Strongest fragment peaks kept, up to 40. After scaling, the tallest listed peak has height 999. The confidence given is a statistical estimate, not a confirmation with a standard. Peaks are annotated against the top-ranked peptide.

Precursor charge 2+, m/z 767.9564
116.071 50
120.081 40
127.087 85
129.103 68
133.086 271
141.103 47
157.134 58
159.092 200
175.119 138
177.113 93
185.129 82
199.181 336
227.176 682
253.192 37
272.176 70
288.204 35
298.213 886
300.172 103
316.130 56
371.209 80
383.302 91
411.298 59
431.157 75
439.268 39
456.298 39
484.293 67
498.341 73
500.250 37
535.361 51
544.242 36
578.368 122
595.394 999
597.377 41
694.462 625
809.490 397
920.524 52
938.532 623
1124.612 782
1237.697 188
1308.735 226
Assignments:
175.119  y1 +R
288.204  y2 +L
498.341  y4 +PL
595.394  y5 +P
694.462  y6 +V
809.490  y7 +D
938.532  y8 +E
1124.612  y9 +W
1237.697  y10 +L
1308.735  y11 +A
227.176  b2 +IL
298.213  b3 +A
411.298  b4 +L
597.377  b5 +W
578.368  y5-17
920.524  y8-18
199.181  a2
383.302  a4
157.134  internal-LA-28
185.129  internal-LA
272.176  internal-LW-28
300.172  internal-LW
316.130  internal-WE
371.209  internal-ALW
431.157  internal-WED
484.293  internal-LALW
500.250  internal-ALWE
544.242  internal-LWED
159.092  imm. W
Rank 1: ILALWEDVPPLLR (99%)
Molecular formula: C74H119N17O18; Calculated mass: 1533.8919 Da; Cleavages seen: 10 of 12; Taxon: Candidatus Nitrospira; Observed mass: 1533.898 Da; Residues the ladder does not order: P10-L11

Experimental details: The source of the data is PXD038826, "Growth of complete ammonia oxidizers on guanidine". The sample was prepared from Candidatus Nitrospira inopinata. Cells lysed in urea/thiourea, reduced with DTT, alkylated with iodoacetamide, trypsin digested, desalted on C18 ZipTips; nanoLC-MS on Q Exactive HF, Orbitrap MS 350-1550 m/z at 120,000 resolution. enzyme=trypsin. Instrument: Q Exactive HF, HCD.